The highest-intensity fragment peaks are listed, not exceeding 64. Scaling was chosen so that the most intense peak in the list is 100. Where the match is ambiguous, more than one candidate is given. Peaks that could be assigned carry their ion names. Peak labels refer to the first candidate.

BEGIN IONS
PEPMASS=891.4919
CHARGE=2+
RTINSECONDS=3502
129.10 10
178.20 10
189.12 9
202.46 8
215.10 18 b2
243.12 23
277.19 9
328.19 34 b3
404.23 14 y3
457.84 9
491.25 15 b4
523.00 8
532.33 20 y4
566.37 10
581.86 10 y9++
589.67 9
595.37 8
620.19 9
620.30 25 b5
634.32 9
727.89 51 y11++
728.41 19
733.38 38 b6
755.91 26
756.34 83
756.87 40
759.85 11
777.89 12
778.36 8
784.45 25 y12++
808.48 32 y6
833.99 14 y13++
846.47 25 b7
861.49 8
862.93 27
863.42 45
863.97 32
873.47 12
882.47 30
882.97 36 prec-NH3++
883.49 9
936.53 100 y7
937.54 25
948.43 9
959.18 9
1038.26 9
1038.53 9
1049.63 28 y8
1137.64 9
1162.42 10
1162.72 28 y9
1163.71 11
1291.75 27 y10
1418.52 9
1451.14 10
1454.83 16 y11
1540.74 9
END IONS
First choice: DVLYELLQYIKTQR, probability 99%
Calculated mass: 1780.9723 Da; Share of listed intensity explained: 47%; Backbone bonds with an ion: 10 of 13; Observed mass: 1780.969 Da; Residues the ladder does not order: Y9-I10, T12-R14

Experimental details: The sample: run type: standard. Method used for fragmentation: HCD. Sample: chemically synthesised peptides.